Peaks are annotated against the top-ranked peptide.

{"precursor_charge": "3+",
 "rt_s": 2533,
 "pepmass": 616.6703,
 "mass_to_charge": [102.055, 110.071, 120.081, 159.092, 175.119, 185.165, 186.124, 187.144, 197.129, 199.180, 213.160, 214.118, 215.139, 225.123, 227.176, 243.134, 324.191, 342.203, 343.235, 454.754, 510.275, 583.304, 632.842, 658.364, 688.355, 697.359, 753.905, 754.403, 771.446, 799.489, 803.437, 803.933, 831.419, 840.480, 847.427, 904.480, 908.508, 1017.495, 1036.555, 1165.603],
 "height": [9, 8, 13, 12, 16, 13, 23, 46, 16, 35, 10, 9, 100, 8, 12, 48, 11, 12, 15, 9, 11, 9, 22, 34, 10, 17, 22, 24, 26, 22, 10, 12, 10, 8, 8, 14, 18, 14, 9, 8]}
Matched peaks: 102.06 is a1, 110.07 is imm H, 175.12 is y1, 185.17 is LV-CO internal, 186.12 is NV-CO internal, 213.16 is LV internal, 214.12 is NV internal, 215.14 is a2, 225.12 is b2-H2O, 243.13 is b2, 324.19 is b3-H2O, 342.20 is b3, 454.75 is y8++, 510.28 is y9-NH3++, 583.30 is y10++, 632.84 is y11++, 658.36 is y6, 688.36 is y12-H2O++, 697.36 is y12++, 753.91 is y13++, 754.40 is y13++ 13C, 771.45 is y7, 803.44 is y14++, 803.93 is y14++ 13C, 908.51 is y8, 1036.56 is y9, 1165.60 is y10
Candidate: ELVLEVEQHLGNNVVR
How sure: 99%
Modified residues: none; Formula: C80H134N24O26; Matched intensity: 69%; Neutral mass: 1846.989 Da

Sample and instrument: Proteins were subjected to digestion with trypsin. Run on Q Exactive HF, fragmented with HCD.